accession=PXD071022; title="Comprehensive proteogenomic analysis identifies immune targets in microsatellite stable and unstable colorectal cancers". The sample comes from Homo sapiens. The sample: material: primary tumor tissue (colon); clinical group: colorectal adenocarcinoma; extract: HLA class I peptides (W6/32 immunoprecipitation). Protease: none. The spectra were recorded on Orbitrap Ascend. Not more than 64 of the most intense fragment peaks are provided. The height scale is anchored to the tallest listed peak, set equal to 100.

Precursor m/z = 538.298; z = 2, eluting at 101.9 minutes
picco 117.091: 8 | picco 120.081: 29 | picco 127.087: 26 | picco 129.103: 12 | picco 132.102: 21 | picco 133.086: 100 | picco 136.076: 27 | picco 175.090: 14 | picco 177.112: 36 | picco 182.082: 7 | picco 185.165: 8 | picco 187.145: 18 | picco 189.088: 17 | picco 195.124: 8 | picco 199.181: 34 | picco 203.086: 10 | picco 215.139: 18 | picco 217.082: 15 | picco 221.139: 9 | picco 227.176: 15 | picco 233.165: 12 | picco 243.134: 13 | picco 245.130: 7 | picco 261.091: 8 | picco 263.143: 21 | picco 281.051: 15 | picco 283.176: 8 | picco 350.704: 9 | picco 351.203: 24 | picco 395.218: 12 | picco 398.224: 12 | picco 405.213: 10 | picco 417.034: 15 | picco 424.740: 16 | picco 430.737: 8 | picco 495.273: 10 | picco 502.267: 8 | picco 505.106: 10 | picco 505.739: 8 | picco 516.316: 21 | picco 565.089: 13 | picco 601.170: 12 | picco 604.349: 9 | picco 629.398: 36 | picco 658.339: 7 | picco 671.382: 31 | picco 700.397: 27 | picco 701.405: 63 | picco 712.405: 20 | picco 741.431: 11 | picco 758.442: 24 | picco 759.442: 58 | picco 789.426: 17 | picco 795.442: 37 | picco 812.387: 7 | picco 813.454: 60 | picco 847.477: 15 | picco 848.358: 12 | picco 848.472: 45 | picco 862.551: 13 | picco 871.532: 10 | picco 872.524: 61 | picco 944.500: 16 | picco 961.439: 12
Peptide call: KEFPPLTML
Confidence in the match: very high
Next best: n/a
Modified residues: none; Molecular formula: C51H82N10O13S; Theoretical neutral mass: 1074.5784 Da; Explained intensity: 21%; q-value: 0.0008; Residues the ladder does not order: K1-F3, P5-L6
What each peak is: imm. F at 120.081, y1 at 132.102, y2-H2O at 245.130, y2 at 263.143, b7-H2O++ at 398.224, b3 at 405.213, b4 at 502.267, y6 at 671.382, b6 at 712.405, b7-H2O at 795.442, b7 at 813.454, b8 at 944.500
Probably mixed in: AMIELVERL, charge 2, m/z 537.31; its peaks: b2 at 203.086, y4 at 516.316, y5 at 629.398, y6 at 758.442, y7 at 871.532